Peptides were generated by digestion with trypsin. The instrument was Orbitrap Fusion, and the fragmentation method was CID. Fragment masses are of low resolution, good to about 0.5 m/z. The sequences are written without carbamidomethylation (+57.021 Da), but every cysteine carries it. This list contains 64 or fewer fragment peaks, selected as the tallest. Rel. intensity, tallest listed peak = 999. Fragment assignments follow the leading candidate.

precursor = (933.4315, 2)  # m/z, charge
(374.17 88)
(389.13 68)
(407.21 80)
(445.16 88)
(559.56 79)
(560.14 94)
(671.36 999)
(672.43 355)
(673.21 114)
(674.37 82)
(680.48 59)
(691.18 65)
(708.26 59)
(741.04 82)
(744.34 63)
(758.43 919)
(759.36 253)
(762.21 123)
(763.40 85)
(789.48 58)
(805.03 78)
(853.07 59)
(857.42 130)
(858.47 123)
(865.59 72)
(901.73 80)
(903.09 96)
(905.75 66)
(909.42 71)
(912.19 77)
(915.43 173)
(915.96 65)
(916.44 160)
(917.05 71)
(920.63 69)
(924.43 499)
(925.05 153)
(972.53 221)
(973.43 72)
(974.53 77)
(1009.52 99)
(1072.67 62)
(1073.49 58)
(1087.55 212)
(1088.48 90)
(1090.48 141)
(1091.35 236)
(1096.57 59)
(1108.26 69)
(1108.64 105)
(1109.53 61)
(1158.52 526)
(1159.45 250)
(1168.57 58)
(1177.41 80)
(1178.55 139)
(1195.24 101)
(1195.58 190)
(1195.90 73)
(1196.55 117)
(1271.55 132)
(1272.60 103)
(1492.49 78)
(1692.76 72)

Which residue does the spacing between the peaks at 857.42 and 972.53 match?
The two peaks differ by 115.11; this matches aspartate (D), residue mass 115.03.

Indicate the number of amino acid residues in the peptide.
The peptide has 17 residues.

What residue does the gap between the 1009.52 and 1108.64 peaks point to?
Difference 99.12, in line with valine (V) (residue mass 99.07).

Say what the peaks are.
y6 671.36
y7 758.43
y11 1158.52
precursor-H2O^2+ 924.43
y6 isotope 672.43
y7 isotope 759.36
y11 isotope 1159.45
y9 972.53
y10 1087.55
b11 1195.58
b10-H2O 1090.48
b11-NH3 1178.55
y12 1271.55
y8 857.42
b10 1108.64
y12 isotope 1272.60
b9 1009.52
y10 isotope 1088.48
y3 374.17
y4 445.16
b3 407.21
y9 isotope 973.43
b3-H2O 389.13
b10 isotope 1109.53
a6 680.48
b6 708.26

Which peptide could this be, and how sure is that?
QFMSTLADDVSPEAAQR
Assignment confidence: very high, 99%